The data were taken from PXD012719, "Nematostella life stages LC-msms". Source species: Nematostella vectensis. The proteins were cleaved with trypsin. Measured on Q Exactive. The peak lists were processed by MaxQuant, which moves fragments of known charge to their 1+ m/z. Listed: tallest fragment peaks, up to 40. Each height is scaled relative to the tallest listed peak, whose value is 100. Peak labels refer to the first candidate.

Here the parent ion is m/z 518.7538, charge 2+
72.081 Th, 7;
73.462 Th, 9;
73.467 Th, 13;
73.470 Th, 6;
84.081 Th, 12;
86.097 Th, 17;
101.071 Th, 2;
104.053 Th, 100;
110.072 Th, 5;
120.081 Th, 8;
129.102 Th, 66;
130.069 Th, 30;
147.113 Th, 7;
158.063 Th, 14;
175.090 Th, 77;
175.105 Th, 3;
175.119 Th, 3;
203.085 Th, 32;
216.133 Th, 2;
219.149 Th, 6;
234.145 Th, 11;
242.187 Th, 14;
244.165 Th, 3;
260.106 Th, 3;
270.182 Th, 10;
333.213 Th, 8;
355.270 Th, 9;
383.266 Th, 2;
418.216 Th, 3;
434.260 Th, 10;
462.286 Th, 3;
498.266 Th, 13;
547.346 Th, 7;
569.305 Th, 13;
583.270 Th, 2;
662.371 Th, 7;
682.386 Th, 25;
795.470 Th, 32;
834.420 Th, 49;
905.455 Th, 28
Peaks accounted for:
147.113 y1
234.145 y2
333.213 y3
434.260 y4
547.346 y5
662.371 y6
834.420 y8
905.455 y9
203.085 b2
260.106 b3
129.102 y1-18
216.133 y2-18
175.090 a2
72.081 imm(V)
84.081 imm(K-17)
86.097 imm(L/I)
104.053 imm(M)
Rank 1: MAGDDLTVSK, secure, 99%
Modified residues: none | Molecular formula: C42H73N11O17S | Calculated monoisotopic mass: 1035.4907 Da | Share of listed intensity explained: 66% | Cleavages seen: 9 of 9 | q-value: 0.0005 | Protein: Uncharacterized protein (NEMVEDRAFT_v1g243369, A7S7F4) | Location: 191-200 | Protein's organism: Nematostella vectensis